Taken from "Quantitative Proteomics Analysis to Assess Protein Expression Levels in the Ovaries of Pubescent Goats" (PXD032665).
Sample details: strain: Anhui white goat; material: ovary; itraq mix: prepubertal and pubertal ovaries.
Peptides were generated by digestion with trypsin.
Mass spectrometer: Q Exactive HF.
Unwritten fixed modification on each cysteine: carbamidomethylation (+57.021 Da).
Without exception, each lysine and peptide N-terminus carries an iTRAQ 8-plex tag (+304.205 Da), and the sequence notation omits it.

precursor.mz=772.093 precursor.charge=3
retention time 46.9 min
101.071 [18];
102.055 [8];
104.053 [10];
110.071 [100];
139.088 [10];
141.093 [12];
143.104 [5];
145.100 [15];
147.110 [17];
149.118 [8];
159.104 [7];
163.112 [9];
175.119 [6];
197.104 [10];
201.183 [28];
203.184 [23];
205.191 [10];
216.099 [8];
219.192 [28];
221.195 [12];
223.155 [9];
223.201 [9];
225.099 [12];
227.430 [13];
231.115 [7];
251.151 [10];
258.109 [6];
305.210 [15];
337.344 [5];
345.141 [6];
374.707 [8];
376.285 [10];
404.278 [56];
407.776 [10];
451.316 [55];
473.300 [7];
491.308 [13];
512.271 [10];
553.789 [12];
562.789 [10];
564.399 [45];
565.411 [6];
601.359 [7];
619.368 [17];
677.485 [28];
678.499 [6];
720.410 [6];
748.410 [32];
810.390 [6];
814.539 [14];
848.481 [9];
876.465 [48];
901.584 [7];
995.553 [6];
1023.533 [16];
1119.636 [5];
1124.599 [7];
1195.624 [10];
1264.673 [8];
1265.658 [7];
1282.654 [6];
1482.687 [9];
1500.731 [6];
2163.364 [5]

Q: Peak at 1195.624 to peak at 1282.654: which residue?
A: With a residue mass of 87.032, serine (S) matches the gap of 87.030.

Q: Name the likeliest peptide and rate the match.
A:
1. VSQEQFTASMSHLLK (0.99)

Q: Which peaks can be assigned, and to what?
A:
101.071,imm. Q
102.055,imm. E
104.053,imm. M
110.071,imm. H
197.104,int(SH-CO)
223.155,int(HL-CO)
225.099,int(SH)
251.151,int(HL)
258.109,int(QE)
305.210,whole tag
345.141,int(SQE)
376.285,a1
404.278,b1
407.776,y4 2+
451.316,y1
473.300,b2-H2O
491.308,b2
564.399,y2
601.359,b3-H2O
619.368,b3
677.485,y3
748.410,b4
810.390,b12-H2O 2+
814.539,y4
876.465,b5
901.584,y5
1023.533,b6
1119.636,y7
1124.599,b7
1195.624,b8
1282.654,b9
1482.687,b11-H2O
1500.731,b11